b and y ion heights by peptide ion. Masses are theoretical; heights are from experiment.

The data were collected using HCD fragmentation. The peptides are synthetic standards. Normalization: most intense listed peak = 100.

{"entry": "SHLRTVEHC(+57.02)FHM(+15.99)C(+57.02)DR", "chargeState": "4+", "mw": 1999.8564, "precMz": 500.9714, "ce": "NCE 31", "mz_array": [175.119, 225.098, 247.645, 290.146, 298.169, 347.703, 367.639, 374.182, 393.481, 412.225, 441.173, 450.177, 468.891, 521.189, 555.234, 560.769, 589.718, 592.929, 597.212, 609.589, 634.304, 638.615, 654.239, 702.833, 734.271, 776.351, 823.442, 881.339], "intensity_array": [38, 84, 7, 4, 9, 12, 12, 5, 10, 19, 3, 28, 11, 12, 15, 24, 18, 100, 25, 9, 15, 8, 7, 8, 10, 10, 14, 7], "ann": ["y1", "b2", "b4²⁺", "y2", "b5²⁺", "b6²⁺", "y5²⁺", "b9³⁺", "y8³⁺", "b7²⁺", "y6²⁺", "y3", "b11³⁺", "y7²⁺", "y12³⁺", "b9²⁺", "y8²⁺", "y13³⁺", "y4", "b14³⁺", "b10²⁺", "y14³⁺", "y9²⁺", "b11²⁺", "y5", "b12²⁺", "b7", "y6"]}

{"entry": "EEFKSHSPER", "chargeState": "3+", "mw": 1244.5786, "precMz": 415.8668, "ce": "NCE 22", "mz_array": [175.119, 201.111, 244.627, 259.092, 304.162, 313.156, 356.672, 379.677, 401.214, 420.720, 423.193, 488.246, 494.254, 536.241, 558.775, 625.305, 712.337, 758.347], "intensity_array": [19, 14, 26, 13, 4, 3, 59, 7, 100, 21, 12, 49, 83, 6, 14, 2, 8, 2], "ann": ["y1", "y3²⁺", "y4²⁺", "b2", "y2", "y5²⁺", "y6²⁺", "b6²⁺", "y3", "y7²⁺", "b7²⁺", "y4", "y8²⁺", "b9²⁺", "y9²⁺", "y5", "y6", "b6"]}

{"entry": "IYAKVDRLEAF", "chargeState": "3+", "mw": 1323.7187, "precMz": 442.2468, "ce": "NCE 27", "mz_array": [166.086, 237.123, 277.155, 348.192, 423.745, 480.287, 489.274, 524.793, 544.809, 580.327, 606.325, 635.351, 750.378, 849.446, 977.541, 1048.579], "intensity_array": [43, 9, 14, 2, 3, 3, 21, 46, 20, 20, 100, 5, 16, 35, 10, 4], "ann": ["y1", "y2", "b2", "b3", "b7²⁺", "b8²⁺", "y8²⁺", "y9²⁺", "b9²⁺", "b10²⁺", "y10²⁺", "y5", "y6", "y7", "y8", "y9"]}

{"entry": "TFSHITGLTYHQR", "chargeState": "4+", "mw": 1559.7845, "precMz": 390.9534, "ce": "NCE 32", "mz_array": [175.119, 220.622, 249.123, 273.149, 302.154, 303.178, 344.177, 352.677, 409.219, 429.229, 437.730, 438.230, 440.236, 473.214, 479.753, 487.253, 488.254, 544.796, 603.300, 613.325, 704.347, 744.367, 817.432, 857.452, 874.453, 958.499, 975.501, 1088.585], "intensity_array": [44, 41, 4, 2, 16, 44, 5, 22, 36, 3, 14, 27, 100, 6, 6, 3, 32, 10, 62, 3, 59, 2, 6, 5, 22, 3, 23, 3], "ann": ["y1", "y3²⁺", "b2", "y6³⁺", "y4²⁺", "y2", "b6²⁺", "y5²⁺", "y6²⁺", "b8²⁺", "y7²⁺", "y11³⁺", "y3", "b4", "b9²⁺", "y12³⁺", "y8²⁺", "y9²⁺", "y4", "y10²⁺", "y5", "b7", "y6", "b8", "y7", "b9", "y8", "y9"]}

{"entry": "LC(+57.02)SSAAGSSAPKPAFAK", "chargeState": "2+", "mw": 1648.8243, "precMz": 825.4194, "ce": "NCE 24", "mz_array": [147.113, 218.150, 274.122, 361.154, 365.218, 436.255, 448.186, 519.223, 533.308, 566.311, 590.260, 601.830, 645.346, 647.282, 661.403, 688.862, 716.848, 734.314, 752.367, 758.456, 768.877, 821.346, 829.493, 892.383, 916.525, 1003.557, 1060.579, 1117.531, 1131.616, 1202.653, 1285.620, 1289.685, 1376.717, 1432.689, 1503.726], "intensity_array": [9, 17, 38, 9, 9, 5, 5, 17, 62, 4, 19, 7, 13, 9, 3, 47, 2, 8, 7, 68, 36, 7, 30, 14, 36, 27, 100, 11, 74, 23, 6, 14, 38, 7, 6], "ann": ["y1", "y2", "b2", "b3", "y3", "y4", "b4", "b5", "y5", "y12²⁺", "b6", "y13²⁺", "y14²⁺", "b7", "y6", "y15²⁺", "b15²⁺", "b8", "b16²⁺", "y7", "y16²⁺", "b9", "y8", "b10", "y9", "y10", "y11", "b12", "y12", "y13", "b14", "y14", "y15", "b15", "b16"]}

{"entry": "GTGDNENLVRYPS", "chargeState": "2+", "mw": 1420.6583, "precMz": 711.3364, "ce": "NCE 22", "mz_array": [159.076, 203.103, 331.125, 366.166, 522.267, 528.757, 574.210, 610.289, 621.336, 632.302, 682.826, 734.420, 801.337, 848.462, 900.406, 977.505, 1056.507, 1091.548, 1219.570], "intensity_array": [2, 95, 4, 39, 100, 13, 3, 35, 44, 17, 5, 17, 11, 23, 21, 17, 35, 9, 68], "ann": ["b2", "y2", "b4", "y3", "y4", "b10²⁺", "b6", "b11²⁺", "y5", "y11²⁺", "y12²⁺", "y6", "b8", "y7", "b9", "y8", "b10", "y9", "b11"]}

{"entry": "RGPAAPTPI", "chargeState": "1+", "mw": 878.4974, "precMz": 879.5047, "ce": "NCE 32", "mz_array": [214.130, 229.155, 330.202, 382.220, 427.255, 453.257, 498.292, 651.357, 666.382, 723.404], "intensity_array": [12, 100, 9, 23, 44, 61, 12, 38, 16, 29], "ann": ["b2", "y2", "y3", "b4", "y4", "b5", "y5", "b7", "y7", "y8"]}

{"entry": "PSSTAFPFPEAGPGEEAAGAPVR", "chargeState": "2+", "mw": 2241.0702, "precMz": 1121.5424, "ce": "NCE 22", "mz_array": [175.119, 272.124, 371.240, 373.172, 444.209, 499.299, 570.336, 591.277, 641.373, 688.330, 704.347, 770.416, 826.407, 835.398, 899.942, 935.460, 985.984, 1029.500, 1053.532, 1061.494, 1110.554, 1132.531, 1181.591, 1189.552, 1310.634, 1407.686, 1472.669, 1554.755, 1651.807, 1798.876], "intensity_array": [6, 3, 18, 5, 24, 8, 4, 100, 5, 6, 7, 2, 23, 30, 25, 3, 2, 5, 8, 8, 20, 11, 12, 4, 3, 38, 2, 4, 64, 6], "ann": ["y1", "b3", "y3", "b4", "b5", "y5", "y6", "b6", "y7", "b7", "y15²⁺", "y8", "y17²⁺", "b8", "y18²⁺", "y19²⁺", "y20²⁺", "y21²⁺", "y11", "b10", "y12", "b11", "y13", "b12", "y14", "y15", "b15", "y16", "y17", "y18"]}

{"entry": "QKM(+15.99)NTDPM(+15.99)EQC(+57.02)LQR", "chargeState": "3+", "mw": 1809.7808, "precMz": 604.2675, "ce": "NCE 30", "mz_array": [175.119, 257.161, 288.650, 303.178, 310.147, 352.679, 367.661, 404.196, 416.187, 416.262, 417.200, 489.705, 490.718, 518.239, 539.244, 554.226, 576.292, 596.758, 618.255, 619.287, 647.282, 704.351, 734.314, 831.367, 833.393, 841.868, 978.402, 980.429, 1077.482, 1192.509], "intensity_array": [12, 2, 1, 11, 1, 2, 4, 2, 2, 11, 2, 2, 4, 1, 100, 2, 32, 1, 1, 2, 1, 30, 20, 1, 45, 1, 1, 8, 10, 1], "ann": ["y1", "b2", "y4²⁺", "y2", "b5²⁺", "y5²⁺", "b6²⁺", "b3", "b7²⁺", "y3", "y6²⁺", "b8²⁺", "y7²⁺", "b4", "y8²⁺", "b9²⁺", "y4", "y9²⁺", "b10²⁺", "b5", "y10²⁺", "y5", "b6", "b7", "y6", "y13²⁺", "b8", "y7", "y8", "y9"]}

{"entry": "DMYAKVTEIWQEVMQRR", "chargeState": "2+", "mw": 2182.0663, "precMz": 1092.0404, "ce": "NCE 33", "mz_array": [175.119, 247.075, 410.138, 481.175, 609.270, 623.330, 689.388, 708.339, 851.956, 887.475, 938.429, 969.007, 1034.527, 1132.568, 1245.652], "intensity_array": [43, 16, 30, 17, 6, 7, 7, 21, 10, 13, 7, 7, 100, 12, 8], "ann": ["y1", "b2", "b3", "b4", "b5", "y9²⁺", "y5", "b6", "y13²⁺", "y14²⁺", "b8", "y15²⁺", "y16²⁺", "y8", "y9"]}

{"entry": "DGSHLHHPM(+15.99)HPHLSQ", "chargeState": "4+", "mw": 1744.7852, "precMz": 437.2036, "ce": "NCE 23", "mz_array": [147.076, 173.056, 234.108, 291.156, 324.148, 347.193, 367.175, 389.170, 392.678, 397.147, 433.203, 467.207, 481.729, 496.242, 504.902, 510.231, 514.722, 525.253, 533.913, 544.260, 550.259, 581.304, 583.251, 618.788, 647.290, 700.307, 756.849, 784.349, 1028.437], "intensity_array": [21, 3, 7, 2, 2, 1, 2, 8, 11, 2, 84, 35, 6, 8, 31, 2, 1, 6, 100, 11, 2, 4, 12, 1, 7, 17, 1, 4, 1], "ann": ["y1", "b2", "y2", "y5²⁺", "b6²⁺", "y3", "y9³⁺", "b10³⁺", "b7²⁺", "b4", "y7²⁺", "b12³⁺", "y8²⁺", "y12³⁺", "b13³⁺", "b5", "b9²⁺", "y13³⁺", "b14³⁺", "y14³⁺", "y9²⁺", "y5", "b10²⁺", "y10²⁺", "b6", "b12²⁺", "b13²⁺", "b7", "b9"]}

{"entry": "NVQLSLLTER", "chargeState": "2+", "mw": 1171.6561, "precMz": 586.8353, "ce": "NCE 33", "mz_array": [175.119, 214.119, 304.162, 342.177, 405.209, 455.261, 480.280, 518.293, 542.293, 631.377, 718.409, 768.461, 831.493, 959.552], "intensity_array": [12, 35, 5, 39, 22, 6, 1, 26, 1, 20, 84, 1, 73, 100], "ann": ["y1", "b2", "y2", "b3", "y3", "b4", "y8²⁺", "y4", "b5", "y5", "y6", "b7", "y7", "y8"]}